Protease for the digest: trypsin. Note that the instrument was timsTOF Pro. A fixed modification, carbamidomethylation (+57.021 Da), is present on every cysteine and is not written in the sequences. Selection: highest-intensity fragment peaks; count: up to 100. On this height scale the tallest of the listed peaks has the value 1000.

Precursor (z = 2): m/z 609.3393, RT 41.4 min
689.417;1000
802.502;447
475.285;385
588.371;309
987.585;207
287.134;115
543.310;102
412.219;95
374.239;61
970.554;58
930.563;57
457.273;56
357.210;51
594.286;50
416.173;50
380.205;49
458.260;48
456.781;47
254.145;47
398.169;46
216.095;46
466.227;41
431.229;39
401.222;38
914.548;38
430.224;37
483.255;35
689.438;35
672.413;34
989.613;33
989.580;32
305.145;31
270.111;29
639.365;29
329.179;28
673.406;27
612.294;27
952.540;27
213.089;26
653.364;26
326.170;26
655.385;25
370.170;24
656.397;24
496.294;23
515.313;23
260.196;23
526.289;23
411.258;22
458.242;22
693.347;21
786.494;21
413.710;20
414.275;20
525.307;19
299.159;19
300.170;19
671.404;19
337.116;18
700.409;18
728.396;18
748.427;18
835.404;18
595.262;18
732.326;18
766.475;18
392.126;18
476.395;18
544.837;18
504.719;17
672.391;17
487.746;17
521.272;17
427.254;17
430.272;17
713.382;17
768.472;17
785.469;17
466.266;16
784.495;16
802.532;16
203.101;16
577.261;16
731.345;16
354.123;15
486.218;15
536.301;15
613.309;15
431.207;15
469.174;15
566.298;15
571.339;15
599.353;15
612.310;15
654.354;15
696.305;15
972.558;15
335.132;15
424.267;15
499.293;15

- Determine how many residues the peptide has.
  A total of 11 residues.

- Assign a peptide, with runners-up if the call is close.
  ETGQITITNLK (very high)

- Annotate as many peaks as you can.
  a2	203.101
b2-H2O	213.089
int. TN	216.095
y2	260.196
b3-H2O	270.111
int. TGQ	287.134
int. ITN	329.179
y3-NH3	357.210
y3	374.239
b4-H2O	398.169
b4	416.173
y8-H2O++	456.781
y4-H2O	457.273
y4-NH3	458.260
y4	475.285
y10-NH3++	536.301
y5-NH3	571.339
y5	588.371
b6-H2O	612.294
y6-H2O	671.404
y6-NH3	672.391
y6	689.417
y7-H2O	784.495
y7-NH3	785.469
y7	802.502
y8	930.563
y9-NH3	970.554
y9	987.585